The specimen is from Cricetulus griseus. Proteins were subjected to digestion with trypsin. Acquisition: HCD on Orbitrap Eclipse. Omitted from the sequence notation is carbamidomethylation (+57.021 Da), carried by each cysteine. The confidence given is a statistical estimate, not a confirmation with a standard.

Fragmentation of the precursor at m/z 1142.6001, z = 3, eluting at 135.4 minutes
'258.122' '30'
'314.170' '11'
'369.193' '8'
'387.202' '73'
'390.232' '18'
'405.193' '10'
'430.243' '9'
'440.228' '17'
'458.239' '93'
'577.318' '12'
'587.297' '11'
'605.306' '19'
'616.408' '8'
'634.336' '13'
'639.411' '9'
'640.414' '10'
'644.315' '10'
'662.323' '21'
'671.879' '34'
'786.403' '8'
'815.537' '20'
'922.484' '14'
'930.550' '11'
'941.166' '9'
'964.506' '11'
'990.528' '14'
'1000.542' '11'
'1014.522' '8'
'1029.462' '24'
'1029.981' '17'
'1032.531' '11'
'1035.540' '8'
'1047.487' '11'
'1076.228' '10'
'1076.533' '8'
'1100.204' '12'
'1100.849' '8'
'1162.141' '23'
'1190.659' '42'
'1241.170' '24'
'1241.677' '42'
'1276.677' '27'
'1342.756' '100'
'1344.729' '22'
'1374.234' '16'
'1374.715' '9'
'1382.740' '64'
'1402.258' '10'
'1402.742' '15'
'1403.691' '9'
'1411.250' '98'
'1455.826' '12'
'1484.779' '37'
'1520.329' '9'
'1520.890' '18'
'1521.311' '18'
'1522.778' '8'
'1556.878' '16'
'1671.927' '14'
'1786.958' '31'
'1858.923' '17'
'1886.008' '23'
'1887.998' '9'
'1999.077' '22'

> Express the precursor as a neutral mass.
From (m/z − 1.00728) × 3 we get 3424.778 Da.

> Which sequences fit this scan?
#1 SIWAFGPDATGPNILVDDTLPSEVDKALLGSVK, 99%

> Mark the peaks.
258.122: int. WA, 369.193: b3-18, 387.202: b3, 390.232: y4, 405.193: int. WAF, 430.243: a4, 440.228: b4-18, 458.239: b4, 587.297: b5-18, 605.306: b5, 616.408: y6, 634.336: a6, 644.315: b6-18, 662.323: b6, 671.879: y13(2+), 815.537: y8, 930.550: y9, 1162.141: y22(2+), 1190.659: y23(2+), 1241.170: y24(2+), 1241.677: y24(2+) M+1, 1276.677: y25(2+), 1342.756: y13, 1374.234: y27-17(2+), 1382.740: y27(2+), 1402.258: y28-18(2+), 1402.742: y28-17(2+), 1411.250: y28(2+), 1455.826: y14, 1484.779: y29(2+), 1522.778: b15-18, 1556.878: y15, 1671.927: y16, 1786.958: y17, 1886.008: y18, 1999.077: y19